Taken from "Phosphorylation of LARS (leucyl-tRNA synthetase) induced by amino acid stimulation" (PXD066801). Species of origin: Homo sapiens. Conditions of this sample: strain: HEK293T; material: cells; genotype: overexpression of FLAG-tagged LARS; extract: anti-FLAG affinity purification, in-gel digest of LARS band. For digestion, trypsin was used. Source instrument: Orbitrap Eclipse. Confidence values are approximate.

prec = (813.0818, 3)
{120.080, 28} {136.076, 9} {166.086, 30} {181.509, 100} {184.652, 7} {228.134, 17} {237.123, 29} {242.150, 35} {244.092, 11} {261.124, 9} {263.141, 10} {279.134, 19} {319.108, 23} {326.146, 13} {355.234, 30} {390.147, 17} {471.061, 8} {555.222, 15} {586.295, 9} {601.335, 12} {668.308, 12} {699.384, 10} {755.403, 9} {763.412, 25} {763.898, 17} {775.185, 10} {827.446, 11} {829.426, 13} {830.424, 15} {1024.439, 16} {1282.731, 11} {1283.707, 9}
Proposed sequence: IQLINNMLDKVNEMIIGGGM(+15.99)AF
Confidence: fairly confident, 90%
Modified residues: oxidation on M20
Formula: C106H177N27O32S3
Calculated monoisotopic mass: 2436.2215 Da
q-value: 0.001
Peptide ends: one end was not made by the enzyme
Order not fixed by the main ion series: I1-Q2, I4-M7, L8-V11, N12-E13, M14-I15, G17-M20
Annotated peaks: 242.150 b(2), 166.086 y(1), 355.234 b(3), 237.123 y(2), 120.080 immonium F, 763.412 b(13)²⁺, 319.108 internal GGGM(+15.99), 228.134 internal IGG, 555.222 y(6), 668.308 y(7), 827.446 b(7), 1282.731 b(11)